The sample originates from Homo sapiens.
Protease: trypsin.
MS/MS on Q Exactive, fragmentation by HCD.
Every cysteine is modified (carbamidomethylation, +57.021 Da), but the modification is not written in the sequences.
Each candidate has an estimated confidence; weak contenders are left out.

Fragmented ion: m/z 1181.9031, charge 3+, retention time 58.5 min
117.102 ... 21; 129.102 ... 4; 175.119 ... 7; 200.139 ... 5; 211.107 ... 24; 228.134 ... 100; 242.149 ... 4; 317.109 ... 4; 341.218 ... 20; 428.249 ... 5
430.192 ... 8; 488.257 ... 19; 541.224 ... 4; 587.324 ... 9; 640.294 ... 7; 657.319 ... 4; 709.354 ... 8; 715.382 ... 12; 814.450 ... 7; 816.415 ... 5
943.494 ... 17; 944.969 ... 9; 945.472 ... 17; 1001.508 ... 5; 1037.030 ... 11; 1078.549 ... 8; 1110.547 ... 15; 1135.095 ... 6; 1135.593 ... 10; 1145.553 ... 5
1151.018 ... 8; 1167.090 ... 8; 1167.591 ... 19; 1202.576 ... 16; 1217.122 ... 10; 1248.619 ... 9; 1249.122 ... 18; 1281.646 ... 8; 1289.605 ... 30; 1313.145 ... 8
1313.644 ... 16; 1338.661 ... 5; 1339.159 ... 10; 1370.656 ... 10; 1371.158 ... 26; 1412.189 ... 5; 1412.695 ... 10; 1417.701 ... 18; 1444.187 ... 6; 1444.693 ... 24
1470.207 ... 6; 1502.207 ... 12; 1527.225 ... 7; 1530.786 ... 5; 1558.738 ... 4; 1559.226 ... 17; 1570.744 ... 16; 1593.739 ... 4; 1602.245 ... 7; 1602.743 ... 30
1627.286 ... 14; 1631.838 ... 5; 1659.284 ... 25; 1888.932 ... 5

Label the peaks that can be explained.
- 175.119: y1
- 200.139: a2
- 211.107: b2-NH3
- 228.134: b2
- 242.149: int(QL)
- 317.109: int(SND)
- 341.218: b3
- 428.249: b4
- 430.192: int(LSND)
- 488.257: y4
- 587.324: y5
- 640.294: b6-NH3
- 657.319: b6
- 709.354: y13²⁺
- 715.382: y6
- 814.450: y7
- 816.415: y15²⁺
- 943.494: y8
- 944.969: y17²⁺
- 945.472: y17²⁺ 13C
- 1001.508: y18²⁺
- 1037.030: y19²⁺
- 1078.549: y20-CH4SO²⁺
- 1110.547: y20²⁺
- 1135.095: y21-CH4SO²⁺
- 1135.593: y21-CH4SO²⁺ 13C
- 1145.553: y10
- 1167.090: y21²⁺
- 1167.591: y21²⁺ 13C
- 1202.576: y11
- 1248.619: y22²⁺
- 1249.122: y22²⁺ 13C
- 1289.605: y12
- 1313.145: y23²⁺
- 1313.644: y23²⁺ 13C
- 1338.661: y24-CH4SO²⁺
- 1339.159: y24-CH4SO²⁺ 13C
- 1370.656: y24²⁺
- 1371.158: y24²⁺ 13C
- 1412.189: y25-CH4SO²⁺
- 1412.695: y25-CH4SO²⁺ 13C
- 1417.701: y13
- 1444.187: y25²⁺
- 1530.786: y14
- 1558.738: y27²⁺
- 1593.739: y28-NH3²⁺
- 1602.245: y28²⁺
- 1631.838: y15
- 1888.932: y17

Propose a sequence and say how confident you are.
VQLSNDFDEYIM(+15.99)AIEQTIKSGSDEVQVGQQR, high, 99%